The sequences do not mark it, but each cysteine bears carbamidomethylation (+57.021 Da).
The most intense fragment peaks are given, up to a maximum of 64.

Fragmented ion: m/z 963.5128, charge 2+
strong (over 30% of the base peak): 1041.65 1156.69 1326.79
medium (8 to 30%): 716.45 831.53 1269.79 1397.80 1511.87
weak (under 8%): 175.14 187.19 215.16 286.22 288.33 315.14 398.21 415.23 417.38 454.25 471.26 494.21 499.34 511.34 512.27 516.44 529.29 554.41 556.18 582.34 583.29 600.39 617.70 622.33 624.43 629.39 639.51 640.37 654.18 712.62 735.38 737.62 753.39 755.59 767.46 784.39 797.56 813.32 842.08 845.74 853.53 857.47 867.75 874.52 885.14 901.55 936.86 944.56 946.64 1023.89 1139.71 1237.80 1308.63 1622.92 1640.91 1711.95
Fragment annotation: 175.14 -> y1+; 288.33 -> y2+; 417.38 -> y3+; 516.44 -> y4+; 716.45 -> y6+; 831.53 -> y7+; 944.56 -> y8+; 1041.65 -> y9+; 1156.69 -> y10+; 1269.79 -> y11+; 1326.79 -> y12+; 1397.80 -> y13+; 1511.87 -> y14+; 1640.91 -> y15+; 1711.95 -> y16+; 215.16 -> b2+; 286.22 -> b3+; 415.23 -> b4+; 529.29 -> b5+; 600.39 -> b6+; 499.34 -> y4-NH3+; 1139.71 -> y10-NH3+; 1622.92 -> y15-H2O+; 511.34 -> b5-H2O+; 512.27 -> b5-NH3+; 582.34 -> b6-H2O+; 583.29 -> b6-NH3+; 639.51 -> b7-H2O+; 640.37 -> b7-NH3+; 753.39 -> b8-NH3+; 187.19 -> a2+
Match: TLAENAGLDPIDSLVELR
Assignment confidence: 99%
Other contenders: none close
Elemental formula: C83H140N22O30
Monoisotopic mass: 1925.0106 Da
Mass error: +0.2 ppm
Explained intensity: 83%
Backbone bonds with an ion: 15 of 17
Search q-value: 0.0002
Neutral mass: 1925.011 Da

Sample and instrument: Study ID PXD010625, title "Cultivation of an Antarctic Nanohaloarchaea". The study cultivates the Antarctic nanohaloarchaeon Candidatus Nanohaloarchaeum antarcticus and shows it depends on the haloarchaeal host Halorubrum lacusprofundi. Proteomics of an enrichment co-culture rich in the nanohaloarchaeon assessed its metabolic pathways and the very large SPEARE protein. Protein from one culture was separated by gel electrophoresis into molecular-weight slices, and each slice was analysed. Conditions of this sample: run type: fraction series; organism: Candidatus Nanohaloarchaeum antarcticus with Halorubrum lacusprofundi (enrichment co-culture); material: cells (whole cell protein extract); extract: SDS-PAGE gel slice, in-gel trypsin digest; fraction: gel slice 95-175 kDa. The proteins had been digested by trypsin. What were the spectra measured on? Orbitrap Fusion Lumos. Low-resolution MS/MS; allow 0.5 m/z on fragment masses.